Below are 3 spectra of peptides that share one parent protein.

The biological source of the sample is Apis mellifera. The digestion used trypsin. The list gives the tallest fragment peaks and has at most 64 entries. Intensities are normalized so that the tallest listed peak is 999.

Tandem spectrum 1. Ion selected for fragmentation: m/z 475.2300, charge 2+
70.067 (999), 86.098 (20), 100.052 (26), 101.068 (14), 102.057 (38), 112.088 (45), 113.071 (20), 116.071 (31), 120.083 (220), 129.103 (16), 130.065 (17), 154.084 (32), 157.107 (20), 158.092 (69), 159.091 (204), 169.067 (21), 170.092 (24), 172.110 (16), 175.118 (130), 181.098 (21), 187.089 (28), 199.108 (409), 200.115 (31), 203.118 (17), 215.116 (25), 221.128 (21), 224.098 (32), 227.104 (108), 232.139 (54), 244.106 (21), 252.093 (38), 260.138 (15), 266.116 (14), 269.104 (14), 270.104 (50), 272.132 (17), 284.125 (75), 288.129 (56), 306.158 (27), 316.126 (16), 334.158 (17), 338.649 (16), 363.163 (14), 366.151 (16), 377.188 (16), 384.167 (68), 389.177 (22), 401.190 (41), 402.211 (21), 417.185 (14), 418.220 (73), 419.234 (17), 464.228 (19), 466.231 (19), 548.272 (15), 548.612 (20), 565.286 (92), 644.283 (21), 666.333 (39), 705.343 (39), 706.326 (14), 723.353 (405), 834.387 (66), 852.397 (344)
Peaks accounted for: y1 at 175.118; y2 at 232.139; y3 at 418.220; y4 at 565.286; y5 at 666.333; y6 at 723.353; y7 at 852.397; b2 at 227.104; b3 at 284.125; y1-H2O at 157.107; y1-NH3 at 158.092; y2-NH3 at 215.116; y3-NH3 at 401.190; y6-H2O at 705.343; y6-NH3 at 706.326; y7-H2O at 834.387; b3-H2O at 266.116; a2 at 199.108; int WG at 244.106; int FW-CO at 306.158; int FW at 334.158; immonium P at 70.067; immonium E at 102.057; immonium R-NH3 at 112.088; immonium F at 120.083; immonium W at 159.091; a2 isotope at 200.115
First choice: PEGTFWGR (confidence 0.99)

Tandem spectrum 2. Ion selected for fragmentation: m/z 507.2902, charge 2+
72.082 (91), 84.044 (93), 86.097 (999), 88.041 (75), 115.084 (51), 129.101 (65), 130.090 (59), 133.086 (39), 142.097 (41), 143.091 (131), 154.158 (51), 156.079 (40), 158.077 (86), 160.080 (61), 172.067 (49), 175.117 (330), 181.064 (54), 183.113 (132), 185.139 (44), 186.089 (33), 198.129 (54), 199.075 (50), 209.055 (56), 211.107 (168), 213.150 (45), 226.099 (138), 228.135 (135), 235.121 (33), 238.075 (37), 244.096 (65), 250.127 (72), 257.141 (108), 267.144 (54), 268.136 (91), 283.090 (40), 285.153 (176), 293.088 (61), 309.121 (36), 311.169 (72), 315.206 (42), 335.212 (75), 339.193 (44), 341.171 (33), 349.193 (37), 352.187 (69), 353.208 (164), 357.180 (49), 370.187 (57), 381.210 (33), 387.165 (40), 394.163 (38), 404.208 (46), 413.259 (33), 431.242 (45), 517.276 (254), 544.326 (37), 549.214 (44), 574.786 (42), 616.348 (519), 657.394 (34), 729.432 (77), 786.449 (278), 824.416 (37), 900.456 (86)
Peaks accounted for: y1 at 175.117; y4 at 517.276; y5 at 616.348; y6 at 729.432; y7 at 786.449; y8 at 900.456; b2 at 228.135; b3 at 285.153; y3-NH3 at 387.165; y4-H2O^2+ at 250.127; b2-NH3 at 211.107; b3-H2O at 267.144; b3-NH3 at 268.136; b4-NH3 at 381.210; immonium V at 72.082; immonium L/I at 86.097; immonium D at 88.041
First choice: LNGIVINDR (confidence 0.99)

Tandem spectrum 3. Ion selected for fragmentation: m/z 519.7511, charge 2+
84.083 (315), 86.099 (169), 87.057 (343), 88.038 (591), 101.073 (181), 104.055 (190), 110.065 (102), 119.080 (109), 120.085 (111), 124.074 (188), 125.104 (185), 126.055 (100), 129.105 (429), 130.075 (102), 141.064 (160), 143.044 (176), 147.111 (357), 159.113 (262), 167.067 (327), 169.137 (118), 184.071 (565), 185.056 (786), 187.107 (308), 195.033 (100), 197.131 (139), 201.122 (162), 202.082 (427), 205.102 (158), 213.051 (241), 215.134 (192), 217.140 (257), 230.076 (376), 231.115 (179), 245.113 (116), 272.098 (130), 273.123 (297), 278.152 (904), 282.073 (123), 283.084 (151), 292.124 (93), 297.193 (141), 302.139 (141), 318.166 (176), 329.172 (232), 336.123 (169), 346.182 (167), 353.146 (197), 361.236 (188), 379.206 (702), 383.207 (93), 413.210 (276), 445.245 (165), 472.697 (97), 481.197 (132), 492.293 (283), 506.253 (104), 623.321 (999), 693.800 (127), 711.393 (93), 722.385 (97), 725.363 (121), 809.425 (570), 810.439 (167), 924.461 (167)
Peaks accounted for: y1 at 147.111; y2 at 278.152; y3 at 379.206; y4 at 492.293; y5 at 623.321; y6 at 722.385; y7 at 809.425; y8 at 924.461; b2 at 230.076; y1-H2O at 129.105; b2-NH3 at 213.051; a1 at 87.057; a2 at 202.082; int MLT at 346.182; int VMLT at 445.245; immonium K-NH3 at 84.083; immonium L/I at 86.099; immonium D at 88.038; immonium M at 104.055; y7 isotope at 810.439
First choice: NDSVMLTMK (confidence 0.99)

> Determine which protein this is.
Ornithine aminotransferase, mitochondrial (410582, A0A7M7IW91).

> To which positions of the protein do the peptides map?
PEGTFWGR (162-169), NDSVMLTMK (357-365), LNGIVINDR (427-435).

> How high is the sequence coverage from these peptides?
The sequence coverage is 26 of 490 residues, equal to 5%.